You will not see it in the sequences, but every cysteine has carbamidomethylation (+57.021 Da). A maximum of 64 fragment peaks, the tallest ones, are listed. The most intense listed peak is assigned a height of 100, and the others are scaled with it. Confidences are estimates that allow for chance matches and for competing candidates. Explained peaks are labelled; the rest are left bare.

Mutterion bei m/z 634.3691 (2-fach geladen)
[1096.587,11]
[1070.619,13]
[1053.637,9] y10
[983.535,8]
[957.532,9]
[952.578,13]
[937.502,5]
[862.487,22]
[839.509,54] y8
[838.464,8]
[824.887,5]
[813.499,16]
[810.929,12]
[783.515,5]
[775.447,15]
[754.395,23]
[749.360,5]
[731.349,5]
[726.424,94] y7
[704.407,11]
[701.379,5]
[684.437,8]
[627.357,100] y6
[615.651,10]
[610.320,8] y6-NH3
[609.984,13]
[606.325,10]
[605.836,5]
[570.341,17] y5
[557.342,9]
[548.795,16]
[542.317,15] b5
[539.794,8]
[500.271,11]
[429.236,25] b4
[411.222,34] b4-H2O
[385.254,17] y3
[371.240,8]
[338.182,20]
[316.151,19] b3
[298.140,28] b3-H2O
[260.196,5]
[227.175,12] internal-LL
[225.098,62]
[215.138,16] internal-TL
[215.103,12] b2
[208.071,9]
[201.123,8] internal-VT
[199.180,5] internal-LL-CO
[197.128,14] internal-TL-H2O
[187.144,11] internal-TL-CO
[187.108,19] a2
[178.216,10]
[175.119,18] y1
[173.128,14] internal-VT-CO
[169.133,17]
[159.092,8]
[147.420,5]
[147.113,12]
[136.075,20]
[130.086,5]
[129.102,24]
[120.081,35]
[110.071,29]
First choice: DVTLLVGGQPLR
Estimated confidence: 0.90
PTMs: none
Chemical formula: C56H98N16O17
Calculated mass: 1266.7296 Da
Precursor mass error: -4.7 ppm
Intensity explained: 50%
Bond coverage: 8 of 11
Order not shown by the fragments: D1-V2, G8-Q9, P10-L11

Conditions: Experimental condition: run type: standard; material: synthetic tryptic peptide pool. The measurements used Orbitrap Fusion ETD as the mass spectrometer and HCD for fragmentation. The peptides are synthetic standards.